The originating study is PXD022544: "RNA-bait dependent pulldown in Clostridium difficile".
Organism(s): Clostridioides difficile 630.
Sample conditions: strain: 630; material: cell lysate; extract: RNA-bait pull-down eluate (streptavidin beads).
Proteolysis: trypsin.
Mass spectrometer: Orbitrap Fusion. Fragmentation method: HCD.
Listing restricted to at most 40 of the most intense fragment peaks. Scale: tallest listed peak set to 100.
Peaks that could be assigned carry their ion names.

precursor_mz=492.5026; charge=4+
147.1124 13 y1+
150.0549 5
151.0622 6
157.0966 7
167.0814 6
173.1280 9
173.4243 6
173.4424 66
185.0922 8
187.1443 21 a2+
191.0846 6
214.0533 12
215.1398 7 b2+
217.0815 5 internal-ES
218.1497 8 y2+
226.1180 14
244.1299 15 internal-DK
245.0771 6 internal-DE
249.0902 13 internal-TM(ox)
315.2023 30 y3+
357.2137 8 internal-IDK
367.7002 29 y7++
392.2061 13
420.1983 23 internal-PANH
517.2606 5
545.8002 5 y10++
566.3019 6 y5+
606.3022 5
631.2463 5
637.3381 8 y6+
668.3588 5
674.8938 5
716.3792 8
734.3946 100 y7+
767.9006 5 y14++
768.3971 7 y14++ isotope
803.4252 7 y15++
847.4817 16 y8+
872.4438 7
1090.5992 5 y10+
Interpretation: ITM(ox)ADESIDKLPANHPAK (confident)
Chemical formula: C84H139N23O29S
Calculated monoisotopic mass: 1965.9830 Da
Mass error: -0.9 ppm
Intensity explained: 63%
Bonds covered: 11 of 17
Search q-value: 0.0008
Protein match: Cell surface protein cwp19 (cwp19, Q183K2)
Precursor neutral mass: 1965.981 Da